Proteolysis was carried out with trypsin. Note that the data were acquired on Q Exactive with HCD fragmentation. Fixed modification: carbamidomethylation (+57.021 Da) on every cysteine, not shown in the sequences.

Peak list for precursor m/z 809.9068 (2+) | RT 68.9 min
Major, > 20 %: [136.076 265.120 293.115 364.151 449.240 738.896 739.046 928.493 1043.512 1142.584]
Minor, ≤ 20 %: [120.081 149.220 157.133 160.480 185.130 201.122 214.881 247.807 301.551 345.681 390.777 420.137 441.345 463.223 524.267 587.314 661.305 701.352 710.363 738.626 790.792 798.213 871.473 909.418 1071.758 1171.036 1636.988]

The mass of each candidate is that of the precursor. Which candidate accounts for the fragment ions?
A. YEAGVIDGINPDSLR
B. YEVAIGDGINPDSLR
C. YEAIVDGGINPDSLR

Candidate C, YEAIVDGGINPDSLR. Series b and y, matched ions: 5 for A, 6 for B and 8 for C.

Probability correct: 0.99
Annotation: 136.076 = immonium Y | 157.133 = internal-AI-CO | 185.130 = internal-AI | 201.122 = internal-SL | 265.120 = a2 | 293.115 = b2 | 364.151 = b3 | 587.314 = y5 | 701.352 = y6 | 871.473 = y8 | 928.493 = y9 | 1043.512 = y10 | 1142.584 = y11